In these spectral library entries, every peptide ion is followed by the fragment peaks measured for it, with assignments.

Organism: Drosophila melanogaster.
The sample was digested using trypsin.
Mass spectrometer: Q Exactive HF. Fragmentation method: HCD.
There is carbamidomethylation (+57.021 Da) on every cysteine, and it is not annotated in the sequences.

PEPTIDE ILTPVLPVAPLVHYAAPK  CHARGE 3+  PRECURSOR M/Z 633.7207
136.076 193 Imm-Y
147.112 65 y1
155.082 70
159.092 81
169.134 920 internal-PV-CO
171.113 60 internal-VA
175.120 64
183.149 133 internal-LP-CO
187.144 53 internal-LT-CO
197.129 999 internal-PV
197.147 63
199.108 138 internal-TP
199.181 582 a2
211.144 76 internal-LP
215.139 234 internal-LT
227.175 504 b2
231.149 131
237.135 55 internal-VH
242.185 55
244.166 198 y2
248.160 56
268.166 375 internal-PVA
274.245 66
280.167 120
283.111 59
298.141 69
298.176 261 y3-NH3
302.767 68
310.213 362 b3-H2O
328.225 145 b3
365.217 72 internal-PVAP
381.248 63 internal-LPVA
392.145 160
399.188 74
411.260 146 internal-LTPV
443.201 54
498.289 195 y9²⁺
506.333 54 b5-H2O
512.269 59
533.809 197 y10²⁺
549.303 63 y5
577.373 83 internal-PVLPVA
605.334 152
615.319 148
616.314 78
623.339 165
631.866 317 y12²⁺
647.350 60
681.378 66
686.362 205 y6
688.404 73 y13²⁺
736.424 197
752.414 183
764.367 65
823.445 81
849.501 82
950.546 72
956.548 81
995.571 653 y9
1019.565 237
1020.581 72
1066.607 296 y10
1165.676 65 y11
1262.730 466 y12
Assignment confidence: 99%

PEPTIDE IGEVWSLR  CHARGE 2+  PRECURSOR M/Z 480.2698
68.529 14
69.071 28
70.066 140
72.081 107 Imm-V
84.045 24 Imm-E-H2O
84.082 29
86.097 999 Imm-L/I
86.102 21
93.983 12
102.055 71 Imm-E
110.072 273
119.707 11
119.718 13
119.727 13
120.081 75
126.218 20
129.103 67
130.086 18
136.076 26
143.118 76 a2
147.113 26
154.242 13
154.256 14
156.077 14
158.094 14 y1-NH3
159.092 15 Imm-W
169.133 19
171.113 131 b2
175.119 117 y1
183.115 13 internal-SL-H2O
185.165 25
187.071 15 internal-GE
197.129 18
199.181 58
201.123 58 internal-SL
213.159 18
215.139 123
227.176 29
228.963 15
243.133 46
244.166 51
274.270 21
280.141 13
286.139 17 internal-GEV
288.203 45 y2
300.155 55 b3
335.590 12
375.236 63 y3
401.288 26
420.072 12
424.966 13
425.250 12
516.300 26
561.317 155 y4
603.345 15
615.783 11
616.360 14
617.352 23
660.386 119 y5
717.383 93
760.811 19
789.421 49 y6
846.443 174 y7
950.261 15
Assignment confidence: 99%

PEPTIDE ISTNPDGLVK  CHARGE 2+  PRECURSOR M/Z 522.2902
74.061 64 Imm-T
84.045 63
84.082 94 Imm-K-NH3
86.097 999 Imm-L/I
86.102 17
87.056 48 Imm-N
102.056 22
110.072 260
120.081 165
129.067 19
129.103 174 y1-H2O
130.086 91 y1-NH3
136.076 94
147.113 131 y1
155.118 23
171.077 16
173.129 151 a2
175.119 46
183.113 85 b2-H2O
198.088 21 internal-TN-H2O
199.073 15
199.181 69
201.124 117 b2
209.093 15
215.139 59
216.099 21 internal-TN
219.607 199
223.156 115
226.119 48
227.177 14
243.134 23
246.182 41 y2
251.151 117
261.156 56
267.110 14
270.106 17
284.160 21 b3-H2O
299.060 20
300.061 21
301.061 57
302.059 24
304.175 20
314.687 18 y6²⁺
322.188 17
340.646 16
354.681 26
355.192 15
383.194 64 internal-PDGL
416.285 94 y4
431.263 23
447.739 16
482.258 24
531.316 21 y5
598.295 25
616.331 15
628.368 311 y6
668.297 19 b7-NH3
742.413 68 y7
782.423 16
792.428 46
802.426 63
815.462 21
843.455 101 y8
930.493 116 y9
Assignment confidence: 99%

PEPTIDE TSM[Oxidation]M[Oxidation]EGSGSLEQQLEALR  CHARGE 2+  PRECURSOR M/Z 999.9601
173.129 420 internal-SL-CO
175.119 510 y1
201.124 280 internal-SL
241.081 50
249.159 99
259.092 133
265.118 106
277.085 51 internal-M[Oxidation]E
288.203 370 y2
293.113 233
295.078 128 internal-M[Oxidation]M[Oxidation]
301.112 64
318.111 57 b3-H2O
336.124 130 b3
359.240 464 y3
360.125 55
364.186 108
388.135 113
417.026 58
417.243 51
422.154 154
424.119 64 internal-M[Oxidation]M[Oxidation]E
483.157 118 b4
488.284 417 y4
508.286 59
546.285 113
548.201 63 b5-CH4SO
601.369 301 y5
612.202 110 b5
675.330 123
729.428 231 y6
776.376 330
840.464 115 y7-NH3
857.487 468 y7
889.463 327
908.434 52
935.961 123
968.483 108
986.527 554 y8
1018.504 500
1020.503 50
1021.511 56
1099.617 339 y9
1100.607 161
1117.575 383
1186.638 368 y10
1243.664 686 y11
1246.615 279
1330.698 362 y12
1375.659 304
1387.724 999 y13
1389.709 117
1470.708 110
1498.750 51 y14-H2O
1504.688 123
1505.695 161
1516.781 381
1517.765 209
1599.778 215
1600.806 49
1633.730 161
1663.798 128 y15
1668.063 141
1796.798 138
Assignment confidence: 99%